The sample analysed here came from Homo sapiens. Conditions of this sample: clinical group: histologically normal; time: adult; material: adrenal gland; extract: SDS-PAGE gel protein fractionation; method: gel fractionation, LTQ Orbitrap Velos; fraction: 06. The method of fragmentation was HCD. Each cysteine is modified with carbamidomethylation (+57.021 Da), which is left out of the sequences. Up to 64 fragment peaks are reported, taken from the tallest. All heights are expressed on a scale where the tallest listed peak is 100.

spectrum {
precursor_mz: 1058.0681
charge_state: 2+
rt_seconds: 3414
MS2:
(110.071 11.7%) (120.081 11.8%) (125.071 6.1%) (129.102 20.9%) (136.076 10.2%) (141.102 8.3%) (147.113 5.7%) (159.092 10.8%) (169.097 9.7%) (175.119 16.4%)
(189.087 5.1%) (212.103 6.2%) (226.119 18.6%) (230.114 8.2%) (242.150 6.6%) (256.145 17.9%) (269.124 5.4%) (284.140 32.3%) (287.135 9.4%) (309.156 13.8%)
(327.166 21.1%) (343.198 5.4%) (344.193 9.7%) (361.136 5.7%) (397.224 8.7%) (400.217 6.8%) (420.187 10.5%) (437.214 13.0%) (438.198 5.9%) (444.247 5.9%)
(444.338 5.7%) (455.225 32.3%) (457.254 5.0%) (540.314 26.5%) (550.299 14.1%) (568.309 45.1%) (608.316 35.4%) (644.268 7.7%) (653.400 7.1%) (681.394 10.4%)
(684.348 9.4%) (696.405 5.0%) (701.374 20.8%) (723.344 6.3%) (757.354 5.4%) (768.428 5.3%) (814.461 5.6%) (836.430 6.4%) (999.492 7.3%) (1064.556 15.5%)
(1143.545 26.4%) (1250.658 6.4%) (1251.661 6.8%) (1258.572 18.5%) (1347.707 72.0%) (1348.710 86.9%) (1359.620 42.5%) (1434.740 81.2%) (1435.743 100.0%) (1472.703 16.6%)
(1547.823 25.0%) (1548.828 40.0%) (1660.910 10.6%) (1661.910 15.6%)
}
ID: PAGTQLISPSVSYLPFGAGPR
Assignment confidence: 99%
Formula: C97H151N25O28
Calculated mass: 2114.1160 Da
Precursor mass error: +2.6 ppm
Bond coverage: 13 of 20
From protein: Steroid 17-alpha-hydroxylase/17,20 lyase (CYP17A1, P05093)
Residues: 420-440
Taxon: Homo sapiens
Order not shown by the fragments: P1-A2, S10-V11, S12-Y13, P15-F16, G17-P20
Fragment matches: y(14) iso1 at 1435.743 | y(13) iso1 at 1348.710 | y(14) at 1434.740 | y(13) at 1347.707 | b(6) at 568.309 | y(15) iso1 at 1548.828 | b(5) at 455.225 | a(6) at 540.314 | y(15) at 1547.823 | b(4) at 327.166 | y(7) at 701.374 | b(3) at 226.119 | y(1) at 175.119 | y(16) iso1 at 1661.910 | y(10) at 1064.556 | b(6)-H2O at 550.299 | b(4)-H2O at 309.156 | b(5)-H2O at 437.214 | imm F at 120.081 | y(16) at 1660.910 | b(7) at 681.394 | imm Y at 136.076 | b(2) at 169.097 | internal GTQ at 287.135 | y(7)-NH3 at 684.348 | a(2) at 141.102 | internal TQ at 230.114 | a(7) at 653.400 | y(12) iso1 at 1251.661 | internal GTQL at 400.217 | internal QL at 242.150 | y(12) at 1250.658 | internal TQ-H2O at 212.103 | b(5)-NH3 at 438.198 | y(8) at 814.461 | internal GTQ-H2O at 269.124 | internal TQL at 343.198 | b(8) at 768.428 | y(5) at 457.254